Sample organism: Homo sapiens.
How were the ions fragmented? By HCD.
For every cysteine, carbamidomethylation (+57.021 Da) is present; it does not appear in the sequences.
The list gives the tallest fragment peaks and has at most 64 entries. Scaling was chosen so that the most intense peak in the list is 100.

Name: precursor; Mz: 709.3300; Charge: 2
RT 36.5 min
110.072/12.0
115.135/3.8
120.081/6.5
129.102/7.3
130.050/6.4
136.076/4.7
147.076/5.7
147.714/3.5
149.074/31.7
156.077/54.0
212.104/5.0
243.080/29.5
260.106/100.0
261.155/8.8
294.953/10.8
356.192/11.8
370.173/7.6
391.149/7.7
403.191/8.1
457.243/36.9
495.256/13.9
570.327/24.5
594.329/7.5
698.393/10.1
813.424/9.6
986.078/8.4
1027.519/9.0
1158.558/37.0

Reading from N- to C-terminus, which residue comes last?
It is histidine (H).

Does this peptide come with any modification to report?
Negative.

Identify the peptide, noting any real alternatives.
MQMNTNQLTSIH
Confidence: confident, 99%

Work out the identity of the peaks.
260.106 (b2), 156.077 (y1), 1158.558 (y10), 457.243 (y4), 243.080 (b2-NH3), 570.327 (y5), 110.072 (Imm-H), 356.192 (y3), 698.393 (y6), 1027.519 (y9), 391.149 (b3)

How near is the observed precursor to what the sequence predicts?
The calculated m/z equals 709.3318; accordingly, the error equals -2.5 ppm.

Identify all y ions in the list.
y1, y3, y4, y5, y6, y9 and y10.

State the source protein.
COP9 signalosome complex subunit 3 (COPS3, Q9UNS2), residues 131 to 142.

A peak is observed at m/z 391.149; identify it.
The ion b3 accounts for m/z 391.149: the first 3 residues (MQM), charge 1+.